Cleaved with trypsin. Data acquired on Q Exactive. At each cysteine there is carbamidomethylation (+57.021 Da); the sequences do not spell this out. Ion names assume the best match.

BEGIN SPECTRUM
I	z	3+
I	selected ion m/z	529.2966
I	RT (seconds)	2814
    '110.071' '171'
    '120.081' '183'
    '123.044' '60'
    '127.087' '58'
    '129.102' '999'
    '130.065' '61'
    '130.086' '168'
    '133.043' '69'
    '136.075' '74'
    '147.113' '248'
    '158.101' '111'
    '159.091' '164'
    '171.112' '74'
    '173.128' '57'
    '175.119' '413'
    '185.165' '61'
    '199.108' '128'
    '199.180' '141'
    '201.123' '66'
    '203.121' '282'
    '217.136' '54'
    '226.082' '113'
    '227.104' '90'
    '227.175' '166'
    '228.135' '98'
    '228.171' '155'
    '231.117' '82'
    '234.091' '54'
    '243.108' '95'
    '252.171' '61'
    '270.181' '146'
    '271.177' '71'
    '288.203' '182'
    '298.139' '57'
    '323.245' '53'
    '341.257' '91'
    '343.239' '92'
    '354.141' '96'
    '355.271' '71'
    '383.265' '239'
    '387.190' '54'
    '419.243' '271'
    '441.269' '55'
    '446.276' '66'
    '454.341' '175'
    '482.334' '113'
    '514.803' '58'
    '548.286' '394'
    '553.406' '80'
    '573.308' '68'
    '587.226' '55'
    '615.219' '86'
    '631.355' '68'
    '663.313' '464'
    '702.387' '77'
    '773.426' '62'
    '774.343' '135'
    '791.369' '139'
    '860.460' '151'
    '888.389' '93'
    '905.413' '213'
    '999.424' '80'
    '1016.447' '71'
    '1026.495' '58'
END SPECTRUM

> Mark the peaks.
663.313 (y5); 175.119 (y1); 548.286 (y4); 419.243 (y3); 905.413 (y7); 288.203 (y2); 454.341 (b4); 228.171 (b2); 791.369 (y6); 774.343 (y6-NH3); 888.389 (y7-NH3); 341.257 (b3); 553.406 (b5); 271.177 (y2-NH3); 1016.447 (y8-NH3); 355.271 (internal KLL); 323.245 (b3-H2O)

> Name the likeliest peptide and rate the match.
VKLLVQNQDEMIR
Assignment confidence: 0.99
Likely co-fragmented peptide: CTTDHISAAGQWLK, charge 3, m/z 529.92; its peaks: 147.113 (y1); 446.276 (y3); 615.219 (b5); 631.355 (y5); 773.426 (y7); 860.460 (y8)